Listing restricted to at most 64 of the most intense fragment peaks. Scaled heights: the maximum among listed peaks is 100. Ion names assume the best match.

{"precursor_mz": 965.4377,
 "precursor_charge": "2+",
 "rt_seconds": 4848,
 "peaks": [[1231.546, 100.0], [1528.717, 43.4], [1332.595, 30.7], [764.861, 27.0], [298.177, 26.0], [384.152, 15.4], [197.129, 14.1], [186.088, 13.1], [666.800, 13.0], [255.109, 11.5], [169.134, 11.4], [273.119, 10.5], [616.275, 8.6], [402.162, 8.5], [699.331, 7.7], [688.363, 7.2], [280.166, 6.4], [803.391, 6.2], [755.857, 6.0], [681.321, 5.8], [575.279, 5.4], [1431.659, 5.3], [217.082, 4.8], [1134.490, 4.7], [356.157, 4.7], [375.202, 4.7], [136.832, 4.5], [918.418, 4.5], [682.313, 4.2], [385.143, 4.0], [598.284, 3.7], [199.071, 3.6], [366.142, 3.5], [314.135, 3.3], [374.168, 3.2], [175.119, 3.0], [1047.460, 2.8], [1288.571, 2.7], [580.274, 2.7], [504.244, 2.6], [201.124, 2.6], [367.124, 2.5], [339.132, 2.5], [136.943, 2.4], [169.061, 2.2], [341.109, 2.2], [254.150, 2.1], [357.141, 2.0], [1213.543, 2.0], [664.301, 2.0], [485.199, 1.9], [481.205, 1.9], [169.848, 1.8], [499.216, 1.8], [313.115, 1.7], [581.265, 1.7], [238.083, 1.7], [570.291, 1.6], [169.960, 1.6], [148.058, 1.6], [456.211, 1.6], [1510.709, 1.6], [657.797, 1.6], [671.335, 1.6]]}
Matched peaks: 169.061 (b2-NH3); 169.134 (internal-PV-CO); 175.119 (y1); 186.088 (b2); 197.129 (internal-PV); 199.071 (internal-SE-H2O); 201.124 (internal-VT); 217.082 (internal-SE); 255.109 (b3-H2O); 273.119 (b3); 280.166 (internal-PVT-H2O); 298.177 (internal-PVT); 314.135 (internal-SEP); 374.168 (a4); 375.202 (y3); 384.152 (b4-H2O); 402.162 (b4); 481.205 (b5-H2O); 499.216 (b5); 504.244 (y4); 570.291 (a6); 575.279 (y5); 580.274 (b6-H2O); 598.284 (b6); 616.275 (y11 2+); 657.797 (y12-H2O 2+); 666.800 (y12 2+); 671.335 (y6-NH3); 681.321 (b7-H2O); 688.363 (y6); 699.331 (b7); 755.857 (y14-H2O 2+); 764.861 (y14 2+); 803.391 (y7); 918.418 (y8); 1047.460 (y9); 1134.490 (y10); 1213.543 (y11-H2O); 1231.546 (y11); 1332.595 (y12); 1431.659 (y13); 1510.709 (y14-H2O); 1528.717 (y14)
What it could be: {"ANSEPVTPSEDDIAEAER": "99%"}
Mods: none
Theoretical neutral mass: 1928.8599 Da
Cleavages seen: 15 of 17
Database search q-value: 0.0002
Measured neutral mass: 1928.861 Da
Stretches of unproven order: A1-N2, A16-E17

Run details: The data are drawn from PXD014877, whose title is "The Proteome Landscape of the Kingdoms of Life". Recorded for this sample: organism: Gallus gallus; fraction: high-pH fraction 7. Protein digestion was performed with trypsin. Instrument: Q Exactive (fragmentation by HCD).